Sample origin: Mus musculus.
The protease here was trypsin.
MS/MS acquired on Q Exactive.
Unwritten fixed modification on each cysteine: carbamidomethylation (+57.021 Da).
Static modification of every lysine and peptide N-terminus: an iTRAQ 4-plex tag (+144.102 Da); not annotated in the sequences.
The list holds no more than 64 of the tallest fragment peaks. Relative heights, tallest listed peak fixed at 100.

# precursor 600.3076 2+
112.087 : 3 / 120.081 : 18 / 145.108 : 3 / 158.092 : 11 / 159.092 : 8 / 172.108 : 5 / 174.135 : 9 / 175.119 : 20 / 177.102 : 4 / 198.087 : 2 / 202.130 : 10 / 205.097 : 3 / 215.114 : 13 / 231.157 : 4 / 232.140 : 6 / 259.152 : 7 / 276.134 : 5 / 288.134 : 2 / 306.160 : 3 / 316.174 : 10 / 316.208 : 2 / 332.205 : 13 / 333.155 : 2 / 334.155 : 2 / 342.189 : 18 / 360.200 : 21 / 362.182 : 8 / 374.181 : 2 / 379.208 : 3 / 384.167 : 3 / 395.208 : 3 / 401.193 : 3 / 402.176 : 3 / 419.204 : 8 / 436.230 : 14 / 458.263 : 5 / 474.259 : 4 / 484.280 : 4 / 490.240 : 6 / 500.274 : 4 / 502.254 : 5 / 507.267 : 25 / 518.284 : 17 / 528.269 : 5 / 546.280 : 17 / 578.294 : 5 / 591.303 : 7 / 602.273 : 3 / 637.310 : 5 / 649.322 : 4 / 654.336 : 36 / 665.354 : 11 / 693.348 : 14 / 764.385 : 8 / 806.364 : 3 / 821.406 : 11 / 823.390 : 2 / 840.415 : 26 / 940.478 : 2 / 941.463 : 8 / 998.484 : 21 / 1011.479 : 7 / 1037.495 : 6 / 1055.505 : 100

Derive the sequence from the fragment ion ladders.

With a charge of 2+, the precursor at m/z 600.3076 amounts to 1198.601 Da as a neutral molecule.

y series | from C-terminus | start H2O + H+ (19.018):
y1 175.119: +156.101 = R
y2 232.140: +57.021 = G
y3 379.208: +147.068 = F
y4 436.230: +57.022 = G
y5 507.267: +71.037 = A
y6 654.336: +147.069 = F
y7 840.415: +186.079 = W
y8 941.463: +101.048 = T
y9 998.484: +57.021 = G
Delta mass, final y ion to intact peptide (MH+): 201.12 = G with the terminal +144.10

b-ion series, N-terminus onward, starting at 1.007 (a proton):
b1 202.130: +201.123 = G with the terminal +144.10
b2 259.152: +57.022 = G
b3 360.200: +101.048 = T
b4 546.280: +186.080 = W
b5 693.348: +147.068 = F
b6 764.385: +71.037 = A
b7 821.406: +57.021 = G
The last b ion falls 360.19 short of MH+ minus water, which corresponds to a stretch of undetermined residues

GGTWFAGFGR matches; calculated mass 1198.601 Da.

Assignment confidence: 99%
Identified fragments: y6 (654.336); y7 (840.415); y5 (507.267); y9 (998.484); b3 (360.200); y1 (175.119); immonium F (120.081); b3-H2O (342.189); a4 (518.284); b4 (546.280); b5 (693.348); y4 (436.230); a3 (332.205); y2-NH3 (215.114); b7 (821.406); y1-NH3 (158.092); a5 (665.354); b1 (202.130); a1 (174.135); y8 (941.463); b6 (764.385); y3-NH3 (362.182); y4-NH3 (419.204); immonium W (159.092); parent-H2O++ (591.303); b2 (259.152); y5-NH3 (490.240); y2 (232.140); b4-H2O (528.269); internal-FAG (276.134); y6-NH3 (637.310); a2 (231.157); internal-GF-CO (177.102); immonium R-NH3 (112.087); internal-GF (205.097); y3 (379.208); cleaved tag (145.108); internal-WF-CO (306.160); internal-WF (334.155); internal-AGFG (333.155); internal-TW (288.134); y7-NH3 (823.390)